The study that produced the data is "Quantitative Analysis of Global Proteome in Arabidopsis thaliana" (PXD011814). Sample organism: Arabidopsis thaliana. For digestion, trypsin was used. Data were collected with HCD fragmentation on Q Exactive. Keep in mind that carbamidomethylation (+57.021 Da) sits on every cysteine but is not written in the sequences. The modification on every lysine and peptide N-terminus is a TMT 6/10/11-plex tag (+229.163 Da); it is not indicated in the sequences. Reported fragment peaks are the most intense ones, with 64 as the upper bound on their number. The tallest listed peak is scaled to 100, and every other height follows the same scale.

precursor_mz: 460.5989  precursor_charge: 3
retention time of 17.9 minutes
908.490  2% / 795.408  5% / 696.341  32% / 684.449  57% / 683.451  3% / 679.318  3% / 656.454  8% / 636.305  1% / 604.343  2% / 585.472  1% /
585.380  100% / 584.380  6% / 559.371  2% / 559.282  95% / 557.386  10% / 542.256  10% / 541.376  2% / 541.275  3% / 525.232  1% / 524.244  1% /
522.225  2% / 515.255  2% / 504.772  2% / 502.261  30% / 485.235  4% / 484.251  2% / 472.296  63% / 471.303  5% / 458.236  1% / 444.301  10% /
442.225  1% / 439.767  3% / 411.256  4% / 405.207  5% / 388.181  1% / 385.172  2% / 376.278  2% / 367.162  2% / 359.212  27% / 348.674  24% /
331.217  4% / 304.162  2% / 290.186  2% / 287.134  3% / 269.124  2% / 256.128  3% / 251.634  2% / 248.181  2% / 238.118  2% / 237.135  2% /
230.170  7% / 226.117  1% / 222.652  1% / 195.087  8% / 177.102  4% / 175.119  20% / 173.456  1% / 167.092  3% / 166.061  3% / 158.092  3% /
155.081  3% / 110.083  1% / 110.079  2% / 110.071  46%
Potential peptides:
* EILVHGPTER [confident, 99%]
Modifications: only the fixed ones
Monoisotopic mass: 1378.7772 Da
Explained intensity: 91%
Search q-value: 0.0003
Matched peaks: 110.07 imm. H, 155.08 int. GP, 158.09 y1-NH3, 167.09 int. HG-CO, 175.12 y1, 195.09 int. HG, 230.17 intact tag, 237.14 int. VH, 238.12 int. GPT-H2O, 251.63 y4++, 256.13 int. GPT, 287.13 y2-NH3, 304.16 y2, 331.22 a1, 348.67 y6++, 359.21 b1, 385.17 int. GPTE, 388.18 y3-NH3, 405.21 y3, 411.26 b5++, 439.77 b6++, 444.30 a2, 472.30 b2, 484.25 y4-H2O, 485.24 y4-NH3, 502.26 y4, 541.28 y5-H2O, 542.26 y5-NH3, 557.39 a3, 559.28 y5, 585.38 b3, 656.45 a4, 679.32 y6-NH3, 684.45 b4, 696.34 y6, 795.41 y7, 908.49 y8